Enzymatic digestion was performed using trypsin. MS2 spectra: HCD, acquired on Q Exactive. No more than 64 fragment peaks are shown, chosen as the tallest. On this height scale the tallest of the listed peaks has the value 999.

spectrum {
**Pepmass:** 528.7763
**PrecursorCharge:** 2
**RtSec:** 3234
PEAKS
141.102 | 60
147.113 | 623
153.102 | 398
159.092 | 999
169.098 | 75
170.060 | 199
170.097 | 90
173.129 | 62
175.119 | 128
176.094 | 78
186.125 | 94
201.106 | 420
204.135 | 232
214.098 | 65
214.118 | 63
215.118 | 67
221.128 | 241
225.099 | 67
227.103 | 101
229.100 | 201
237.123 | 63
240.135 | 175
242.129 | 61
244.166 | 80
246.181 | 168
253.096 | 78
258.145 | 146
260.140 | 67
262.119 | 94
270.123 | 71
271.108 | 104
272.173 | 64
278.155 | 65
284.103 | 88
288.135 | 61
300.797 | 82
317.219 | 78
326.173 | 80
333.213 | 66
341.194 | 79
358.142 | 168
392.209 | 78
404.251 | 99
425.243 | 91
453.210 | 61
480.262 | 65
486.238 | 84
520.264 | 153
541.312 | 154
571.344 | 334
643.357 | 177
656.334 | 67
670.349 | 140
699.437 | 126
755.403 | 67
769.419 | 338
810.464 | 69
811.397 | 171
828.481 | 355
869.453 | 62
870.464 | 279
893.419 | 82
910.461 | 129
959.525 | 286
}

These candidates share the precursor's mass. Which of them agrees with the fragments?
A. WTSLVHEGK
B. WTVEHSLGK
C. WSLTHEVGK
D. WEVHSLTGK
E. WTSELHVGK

B: WTVEHSLGK.

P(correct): 99%
Interpreted peaks: [(147.113, "y1"), (159.092, "immonium W"), (186.125, "y2-H2O"), (204.135, "y2"), (240.135, "internal SLG-H2O"), (258.145, "internal SLG"), (260.140, "a2"), (270.123, "b2-H2O"), (288.135, "b2"), (317.219, "y3"), (404.251, "y4"), (453.210, "internal VEHS"), (520.264, "precursor-NH3++"), (541.312, "y5"), (670.349, "y6"), (769.419, "y7"), (870.464, "y8")]